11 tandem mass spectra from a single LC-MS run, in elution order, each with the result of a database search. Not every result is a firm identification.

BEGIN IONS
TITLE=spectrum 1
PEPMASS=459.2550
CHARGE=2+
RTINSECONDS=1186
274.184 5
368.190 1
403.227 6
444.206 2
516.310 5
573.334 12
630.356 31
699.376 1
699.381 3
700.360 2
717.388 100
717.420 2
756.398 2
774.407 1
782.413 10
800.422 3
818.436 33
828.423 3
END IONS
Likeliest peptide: VTSGGIEVR (confidence 99%)
Formula: C38H68N12O14 | Calculated monoisotopic mass: 916.4978 Da | Error: -2.6 ppm | Explained intensity: 89% | Taxon: Caulobacter vibrioides | Precursor neutral mass: 916.495 Da | Residues whose order the peaks leave open: V8-R9
Peaks accounted for:
y2	274.184
y3	403.227
y4	516.310
y5	573.334
y6	630.356
y7	717.388
y8	818.436
y7-H2O	699.376
y7-NH3	700.360
y8-H2O	800.422

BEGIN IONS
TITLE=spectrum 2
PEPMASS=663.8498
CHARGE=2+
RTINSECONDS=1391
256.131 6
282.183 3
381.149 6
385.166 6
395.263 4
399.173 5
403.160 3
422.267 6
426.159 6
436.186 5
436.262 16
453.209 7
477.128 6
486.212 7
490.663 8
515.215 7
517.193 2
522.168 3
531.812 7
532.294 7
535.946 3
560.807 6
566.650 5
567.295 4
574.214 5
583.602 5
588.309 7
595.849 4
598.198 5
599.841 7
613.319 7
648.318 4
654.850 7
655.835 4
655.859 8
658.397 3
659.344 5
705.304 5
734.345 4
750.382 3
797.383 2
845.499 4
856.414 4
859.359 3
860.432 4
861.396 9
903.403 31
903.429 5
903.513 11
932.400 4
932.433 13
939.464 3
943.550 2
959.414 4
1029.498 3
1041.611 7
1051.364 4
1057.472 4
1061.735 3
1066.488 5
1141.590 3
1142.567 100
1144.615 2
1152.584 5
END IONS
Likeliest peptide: IAPLADSQ[+0.9840]ANPTK (confidence 25%); or IAPLADSQAN[+0.9840]PTK (confidence 10%)
Positional isomers that this scan does not fully resolve.
Precursor neutral mass: 1325.685 Da
Peaks accounted for (best match):
y6	659.344
y8	861.396
y9	932.433
y11	1142.567
b3	282.183
b4	395.263
precursor-H2O^2+	654.850

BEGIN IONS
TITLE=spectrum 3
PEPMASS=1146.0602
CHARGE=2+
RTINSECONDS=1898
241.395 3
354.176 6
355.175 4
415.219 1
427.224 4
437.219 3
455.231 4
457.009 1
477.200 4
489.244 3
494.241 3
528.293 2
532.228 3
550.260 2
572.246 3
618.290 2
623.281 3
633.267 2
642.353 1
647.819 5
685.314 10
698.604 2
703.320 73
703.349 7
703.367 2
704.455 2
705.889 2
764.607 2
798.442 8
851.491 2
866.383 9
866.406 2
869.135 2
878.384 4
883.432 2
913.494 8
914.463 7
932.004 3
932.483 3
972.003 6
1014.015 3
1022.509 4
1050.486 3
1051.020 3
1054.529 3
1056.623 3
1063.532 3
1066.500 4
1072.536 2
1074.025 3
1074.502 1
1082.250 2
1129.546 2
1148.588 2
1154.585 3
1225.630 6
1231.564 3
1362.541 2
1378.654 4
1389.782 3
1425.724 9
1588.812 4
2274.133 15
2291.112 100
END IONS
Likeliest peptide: TVIDVNRDPSGASLYPGQATTE (confidence 90%)
Formula: C97H155N27O37 | Calculated monoisotopic mass: 2290.1077 Da | Error: -0.8 ppm | Explained intensity: 63% | Taxon: Caulobacter vibrioides | Precursor neutral mass: 2290.106 Da | Residues whose order the peaks leave open: T1-V5, P9-G11, S13-L14, P16-T21
Peaks accounted for:
y7	703.320
y8	866.383
y10	1066.500
y14	1378.654
b5	528.293
b6	642.353
b7	798.442
b11	1154.585
b12	1225.630
b14	1425.724
b15	1588.812
b21^2+	1072.536
y5-NH3	532.228
y7-H2O	685.314
b13-H2O^2+	647.819
b21-H2O^2+	1063.532
precursor	2291.112
internal PGQA	354.176

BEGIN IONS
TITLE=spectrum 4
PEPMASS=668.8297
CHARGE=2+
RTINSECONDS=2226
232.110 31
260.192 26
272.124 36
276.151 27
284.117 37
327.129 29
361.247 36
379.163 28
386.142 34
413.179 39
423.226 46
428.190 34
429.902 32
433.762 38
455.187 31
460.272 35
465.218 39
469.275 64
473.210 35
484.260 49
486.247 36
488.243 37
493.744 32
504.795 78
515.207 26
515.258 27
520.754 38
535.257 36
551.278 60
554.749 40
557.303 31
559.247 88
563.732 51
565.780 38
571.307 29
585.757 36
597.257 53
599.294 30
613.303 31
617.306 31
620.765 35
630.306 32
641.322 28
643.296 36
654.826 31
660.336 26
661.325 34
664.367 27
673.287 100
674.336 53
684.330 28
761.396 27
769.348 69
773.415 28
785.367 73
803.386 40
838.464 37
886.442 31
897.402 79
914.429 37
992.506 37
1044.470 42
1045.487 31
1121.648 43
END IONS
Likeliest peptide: SQSQQNIQFGSL (confidence 75%)
Precursor neutral mass: 1335.645 Da
Peaks accounted for:
y3	276.151
y4	423.226
y5	551.278
y6	664.367
b5	559.247
b6	673.287
b8	914.429
y7-NH3	761.396
b4-H2O	413.179
b7-NH3	769.348
b8-NH3	897.402
b9-NH3	1044.470

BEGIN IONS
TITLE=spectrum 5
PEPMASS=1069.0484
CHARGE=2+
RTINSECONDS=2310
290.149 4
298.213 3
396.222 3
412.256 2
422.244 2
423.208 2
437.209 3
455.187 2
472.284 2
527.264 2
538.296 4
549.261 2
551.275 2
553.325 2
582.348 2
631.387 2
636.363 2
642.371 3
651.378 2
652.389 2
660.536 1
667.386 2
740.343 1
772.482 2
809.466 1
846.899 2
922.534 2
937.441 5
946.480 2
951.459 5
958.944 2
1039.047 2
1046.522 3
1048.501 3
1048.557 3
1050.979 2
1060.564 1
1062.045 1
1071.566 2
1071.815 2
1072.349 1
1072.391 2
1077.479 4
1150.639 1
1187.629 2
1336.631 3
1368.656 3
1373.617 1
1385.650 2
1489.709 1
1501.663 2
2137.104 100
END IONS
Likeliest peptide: PQAVIAATGLYTPPHSISNAE (confidence 80%)
Precursor neutral mass: 2136.082 Da
Peaks accounted for:
y9	951.459
y13	1385.650
b4	396.222
b7	651.378
b9	809.466
b10	922.534
y13-NH3	1368.656

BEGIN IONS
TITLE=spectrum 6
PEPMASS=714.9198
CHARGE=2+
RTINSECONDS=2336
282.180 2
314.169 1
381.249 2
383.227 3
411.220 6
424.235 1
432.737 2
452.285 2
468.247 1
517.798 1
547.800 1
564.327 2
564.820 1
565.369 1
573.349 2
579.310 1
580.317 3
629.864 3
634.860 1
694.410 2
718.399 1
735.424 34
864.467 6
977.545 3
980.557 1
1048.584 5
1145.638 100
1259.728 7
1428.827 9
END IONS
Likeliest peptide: GIIPALEPAHALAR (confidence 90%)
Formula: C65H109N19O17 | Calculated monoisotopic mass: 1427.8249 Da | Error: +0.1 ppm | Explained intensity: 88% | Taxon: Caulobacter vibrioides | Precursor neutral mass: 1427.825 Da | Residues whose order the peaks leave open: G1-I2, P8-R14
Peaks accounted for:
y7	735.424
y8	864.467
y8^2+	432.737
y9	977.545
y10	1048.584
y11	1145.638
y12^2+	629.864
b4	381.249
b5	452.285
b6	565.369
b7	694.410
y7-NH3	718.399
precursor	1428.827
internal IPA	282.180
internal ALE	314.169
internal PALE	411.220
internal PALEPA	579.310

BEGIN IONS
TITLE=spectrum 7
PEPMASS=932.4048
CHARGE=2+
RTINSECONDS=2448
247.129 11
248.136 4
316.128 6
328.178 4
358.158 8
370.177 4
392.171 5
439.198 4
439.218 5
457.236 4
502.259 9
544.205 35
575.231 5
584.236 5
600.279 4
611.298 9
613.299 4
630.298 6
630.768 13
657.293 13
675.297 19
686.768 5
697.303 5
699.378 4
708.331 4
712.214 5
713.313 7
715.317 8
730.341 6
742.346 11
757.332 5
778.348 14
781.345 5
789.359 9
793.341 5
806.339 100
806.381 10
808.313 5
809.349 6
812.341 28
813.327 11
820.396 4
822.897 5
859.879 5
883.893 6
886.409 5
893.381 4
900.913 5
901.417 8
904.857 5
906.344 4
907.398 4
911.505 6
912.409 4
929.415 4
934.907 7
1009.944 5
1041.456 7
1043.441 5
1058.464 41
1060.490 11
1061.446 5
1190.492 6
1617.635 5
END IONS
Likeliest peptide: EGVEM[+15.9949]IMPGDNAELDVE (confidence 80%)
Precursor neutral mass: 1862.795 Da
Peaks accounted for:
y2	247.129
y7	789.359
y10	1058.464
b6	675.297
b7	806.339
b5-H2O	544.205
b6-CH4SO	611.298
b6-H2O	657.293
b7-CH4SO	742.346
a7	778.348
internal ELD	358.158

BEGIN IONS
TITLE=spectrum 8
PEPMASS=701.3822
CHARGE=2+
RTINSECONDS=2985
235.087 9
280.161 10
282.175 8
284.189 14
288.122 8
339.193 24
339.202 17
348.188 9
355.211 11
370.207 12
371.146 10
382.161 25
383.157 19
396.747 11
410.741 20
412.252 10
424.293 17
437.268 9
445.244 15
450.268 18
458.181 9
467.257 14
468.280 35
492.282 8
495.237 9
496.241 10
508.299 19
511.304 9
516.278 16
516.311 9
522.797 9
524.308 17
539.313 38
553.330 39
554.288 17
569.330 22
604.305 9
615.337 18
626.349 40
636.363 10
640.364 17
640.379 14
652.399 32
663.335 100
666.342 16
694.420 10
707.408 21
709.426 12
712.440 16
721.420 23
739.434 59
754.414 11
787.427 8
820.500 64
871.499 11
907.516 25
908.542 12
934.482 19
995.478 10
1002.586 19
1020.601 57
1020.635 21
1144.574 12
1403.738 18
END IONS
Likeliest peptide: LSPAVTGLPAIYAE (confidence 90%)
Formula: C65H104N14O20 | Calculated monoisotopic mass: 1400.7551 Da | Error: -3.8 ppm | Explained intensity: 44% | Taxon: Caulobacter vibrioides | Precursor neutral mass: 1400.750 Da | Residues whose order the peaks leave open: L1-V5, P9-A10, Y12-E14
Peaks accounted for:
y3	382.161
y4	495.237
y6	663.335
y9	934.482
b5	468.280
b6	569.330
b7	626.349
b8	739.434
b10	907.516
b11	1020.601
b3-H2O	280.161
b5-H2O	450.268
b8-H2O	721.420
b11-H2O	1002.586
internal GLPA	339.202
internal PAIY	445.244
internal PAIYA	516.278
internal PAVTGL	539.313

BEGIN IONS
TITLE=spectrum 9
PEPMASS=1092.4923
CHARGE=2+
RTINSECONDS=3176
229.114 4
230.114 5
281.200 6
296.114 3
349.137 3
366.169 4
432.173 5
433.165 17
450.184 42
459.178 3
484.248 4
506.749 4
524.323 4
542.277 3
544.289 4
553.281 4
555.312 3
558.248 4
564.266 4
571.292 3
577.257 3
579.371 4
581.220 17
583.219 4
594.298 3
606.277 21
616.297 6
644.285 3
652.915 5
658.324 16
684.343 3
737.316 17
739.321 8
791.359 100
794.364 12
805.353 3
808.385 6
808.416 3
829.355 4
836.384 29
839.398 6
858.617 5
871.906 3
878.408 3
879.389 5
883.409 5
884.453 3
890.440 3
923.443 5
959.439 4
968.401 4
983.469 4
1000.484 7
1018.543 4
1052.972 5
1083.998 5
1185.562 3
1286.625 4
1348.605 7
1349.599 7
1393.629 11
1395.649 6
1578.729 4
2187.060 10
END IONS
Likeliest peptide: DIVDYMVSQDQVPLMTQSD (confidence 90%)
Formula: C92H146N22O35S2 | Calculated monoisotopic mass: 2182.9762 Da | Error: -2.8 ppm | Explained intensity: 57% | Taxon: Caulobacter vibrioides | Precursor neutral mass: 2182.970 Da | Residues whose order the peaks leave open: D1-Y5, S8-Q11, P13-L14, Q17-D19
Peaks accounted for:
y3	349.137
y4	450.184
y5	581.220
y7	791.359
y8	890.440
y12	1348.605
y14	1578.729
b5	606.277
b6	737.316
b7	836.384
b12	1393.629
y4-H2O	432.173
y9-H2O	1000.484
internal TQ	230.114
internal PLMTQ	571.292
internal PLMTQS	658.324
y12 M+1	1349.599

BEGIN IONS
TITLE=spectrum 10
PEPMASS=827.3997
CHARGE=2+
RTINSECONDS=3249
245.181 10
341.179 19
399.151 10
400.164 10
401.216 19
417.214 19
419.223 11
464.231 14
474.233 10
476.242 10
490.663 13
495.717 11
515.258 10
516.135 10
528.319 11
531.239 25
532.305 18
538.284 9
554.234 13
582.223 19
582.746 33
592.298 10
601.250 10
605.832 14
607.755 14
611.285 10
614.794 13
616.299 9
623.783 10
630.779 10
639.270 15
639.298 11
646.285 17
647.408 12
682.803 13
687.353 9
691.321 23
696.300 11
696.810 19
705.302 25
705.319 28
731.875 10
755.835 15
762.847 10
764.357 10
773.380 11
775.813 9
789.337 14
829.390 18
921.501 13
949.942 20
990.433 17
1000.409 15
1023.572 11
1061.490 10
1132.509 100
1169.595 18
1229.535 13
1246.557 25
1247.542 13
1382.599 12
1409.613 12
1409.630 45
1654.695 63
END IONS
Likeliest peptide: VFGPGGMTQDAANYLL (confidence 90%)
Formula: C74H112N18O23S | Calculated monoisotopic mass: 1652.7868 Da | Error: -1.2 ppm | Explained intensity: 20% | Taxon: Caulobacter vibrioides | Precursor neutral mass: 1652.785 Da | Residues whose order the peaks leave open: V1-P4, M7-D10
Peaks accounted for:
y2	245.181
b4	401.216
b6	515.258
b10	990.433
b11	1061.490
b12	1132.509
b13	1246.557
b14	1409.613
b13-NH3	1229.535

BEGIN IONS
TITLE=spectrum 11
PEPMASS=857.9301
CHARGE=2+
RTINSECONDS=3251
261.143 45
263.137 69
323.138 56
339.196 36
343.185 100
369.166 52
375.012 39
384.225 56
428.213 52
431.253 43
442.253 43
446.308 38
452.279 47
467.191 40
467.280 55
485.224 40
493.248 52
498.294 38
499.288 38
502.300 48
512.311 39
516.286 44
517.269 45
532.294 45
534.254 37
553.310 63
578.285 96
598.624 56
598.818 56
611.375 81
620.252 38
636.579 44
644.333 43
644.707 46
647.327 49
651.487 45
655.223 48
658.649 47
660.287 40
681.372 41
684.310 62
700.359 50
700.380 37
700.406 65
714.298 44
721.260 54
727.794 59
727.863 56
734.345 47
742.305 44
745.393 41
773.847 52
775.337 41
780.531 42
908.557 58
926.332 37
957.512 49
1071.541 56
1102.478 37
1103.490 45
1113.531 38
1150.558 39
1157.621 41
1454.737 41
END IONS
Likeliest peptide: MGFYPPPPGAPATLGLE (confidence 60%)
Precursor neutral mass: 1713.846 Da
Peaks accounted for:
y2	261.143
y4	431.253
y5	532.294
y7	700.380
b15	1454.737

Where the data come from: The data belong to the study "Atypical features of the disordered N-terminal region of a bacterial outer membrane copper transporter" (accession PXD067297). The sample analysed here came from Caulobacter vibrioides NA1000. Enzyme used for proteolysis: trypsin. Acquisition was done on timsTOF Pro.